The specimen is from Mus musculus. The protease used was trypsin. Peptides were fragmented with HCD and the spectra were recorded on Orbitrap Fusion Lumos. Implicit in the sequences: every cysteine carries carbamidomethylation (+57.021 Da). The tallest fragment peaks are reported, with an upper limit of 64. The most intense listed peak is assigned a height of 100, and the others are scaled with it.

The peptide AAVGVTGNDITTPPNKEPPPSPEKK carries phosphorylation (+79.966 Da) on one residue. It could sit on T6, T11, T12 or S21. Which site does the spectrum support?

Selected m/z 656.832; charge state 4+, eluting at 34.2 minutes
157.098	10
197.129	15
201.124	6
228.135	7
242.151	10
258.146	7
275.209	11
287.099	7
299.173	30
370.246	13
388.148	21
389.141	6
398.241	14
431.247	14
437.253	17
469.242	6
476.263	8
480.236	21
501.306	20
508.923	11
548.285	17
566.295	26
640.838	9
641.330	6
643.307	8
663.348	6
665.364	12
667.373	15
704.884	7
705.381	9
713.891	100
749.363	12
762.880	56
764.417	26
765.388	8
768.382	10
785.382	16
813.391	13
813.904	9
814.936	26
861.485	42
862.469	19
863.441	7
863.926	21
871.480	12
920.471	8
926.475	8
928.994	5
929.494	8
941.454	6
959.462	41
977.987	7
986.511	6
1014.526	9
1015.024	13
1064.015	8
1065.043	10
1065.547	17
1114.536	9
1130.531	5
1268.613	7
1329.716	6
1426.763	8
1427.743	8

S21 bears the modification, and the peptide is AAVGVTGNDITTPPNKEPPPS(+79.97)PEKK. S21 accounts for y8(2+) at 480.236, y13(2+) at 762.880 and y8 at 959.462, which T12 cannot do. Fits S21, not T11: y8(2+) at 480.236, y13(2+) at 762.880 and y8 at 959.462. Fits S21, not T6: y13(2+) at 762.880, y15(2+) at 863.926 and y8 at 959.462.

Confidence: 99%
Assignments:
157.098  internal VG
201.124  internal VT
228.135  internal AVG
242.151  b3
258.146  internal KE
275.209  y2
287.099  internal GND
299.173  b4
370.246  a5
388.148  internal TGND
398.241  b5
431.247  y8-H3PO4(2+)
437.253  internal PPNK
469.242  internal PNKE
480.236  y8(2+)
501.306  y4
508.923  y13(3+)
566.295  internal PPNKE
663.348  internal PPNKEP
665.364  y12-H3PO4(2+)
713.891  y13-H3PO4(2+)
762.880  y13(2+)
785.382  b9
814.936  y15-H3PO4(2+)
861.485  y8-H3PO4
863.926  y15(2+)
871.480  y16-H3PO4(2+)
920.471  y16(2+)
928.994  y17-H3PO4(2+)
929.494  y17-H3PO4(2+) iso1
941.454  y8-H2O
959.462  y8
977.987  y17(2+)
1014.526  y19-H3PO4(2+)
1015.024  y19-H3PO4(2+) iso1
1065.043  y20-H3PO4(2+)
1065.547  y20-H3PO4(2+) iso1
1329.716  y12-H3PO4
1426.763  y13-H3PO4